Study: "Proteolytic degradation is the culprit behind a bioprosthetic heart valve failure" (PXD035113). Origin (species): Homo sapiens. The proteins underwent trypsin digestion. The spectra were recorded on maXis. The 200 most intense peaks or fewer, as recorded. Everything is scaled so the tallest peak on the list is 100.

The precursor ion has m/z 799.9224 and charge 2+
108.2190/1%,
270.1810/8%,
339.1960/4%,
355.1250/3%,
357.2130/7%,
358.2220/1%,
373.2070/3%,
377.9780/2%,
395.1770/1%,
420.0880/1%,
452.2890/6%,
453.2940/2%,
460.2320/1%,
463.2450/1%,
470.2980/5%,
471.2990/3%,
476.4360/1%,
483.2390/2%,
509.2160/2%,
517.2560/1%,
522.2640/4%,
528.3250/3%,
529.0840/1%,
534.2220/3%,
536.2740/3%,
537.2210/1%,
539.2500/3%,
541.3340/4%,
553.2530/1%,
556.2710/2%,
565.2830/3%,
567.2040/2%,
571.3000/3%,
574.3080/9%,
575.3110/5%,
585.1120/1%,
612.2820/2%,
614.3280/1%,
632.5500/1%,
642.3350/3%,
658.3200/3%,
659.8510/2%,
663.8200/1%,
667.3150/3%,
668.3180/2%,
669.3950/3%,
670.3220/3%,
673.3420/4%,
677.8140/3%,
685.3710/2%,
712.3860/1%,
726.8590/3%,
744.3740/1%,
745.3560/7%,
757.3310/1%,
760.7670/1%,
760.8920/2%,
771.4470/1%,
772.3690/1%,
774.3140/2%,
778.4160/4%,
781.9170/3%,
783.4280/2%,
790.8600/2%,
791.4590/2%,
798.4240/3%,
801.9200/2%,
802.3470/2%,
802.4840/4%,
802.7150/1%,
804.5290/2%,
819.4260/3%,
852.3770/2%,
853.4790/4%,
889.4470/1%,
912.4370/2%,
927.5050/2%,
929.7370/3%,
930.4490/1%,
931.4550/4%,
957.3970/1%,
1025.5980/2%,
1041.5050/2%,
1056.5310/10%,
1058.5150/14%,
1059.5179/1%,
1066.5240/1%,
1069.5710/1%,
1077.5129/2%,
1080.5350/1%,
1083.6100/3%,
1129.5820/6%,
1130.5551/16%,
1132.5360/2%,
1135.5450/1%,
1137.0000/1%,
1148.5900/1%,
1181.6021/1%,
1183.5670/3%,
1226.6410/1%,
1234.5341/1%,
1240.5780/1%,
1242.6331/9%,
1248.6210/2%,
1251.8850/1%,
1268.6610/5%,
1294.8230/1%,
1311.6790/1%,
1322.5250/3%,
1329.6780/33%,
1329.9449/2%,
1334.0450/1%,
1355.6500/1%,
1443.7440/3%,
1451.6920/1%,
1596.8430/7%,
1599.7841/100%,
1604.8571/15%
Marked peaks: 373.2070 y3 +PEK, 460.2320 y4 +S, 517.2560 y5 +G, 673.3420 y7 +VG, 930.4490 y9 +EQ, 1058.5150 y10 +Q, 565.2830 y11^2+ +A, 1242.6331 y12 +L, 1329.6780 y13 +S, 270.1810 b2 +(cam)-VL, 357.2130 b3 +S, 470.2980 b4 +L, 541.3340 b5 +A, 669.3950 b6 +Q, 1226.6410 b12, 556.2710 y6-H2O, 912.4370 y9-H2O, 1041.5050 y10-NH3, 1311.6790 y13-H2O, 339.1960 b3-H2O, 452.2890 b4-H2O, 453.2940 b4-H2O iso1, 471.2990 b4 iso1, 1059.5179 y10 iso1
Proposed peptide: (cam)-VLSLAQEQVGGSPEK (leaning, 75%)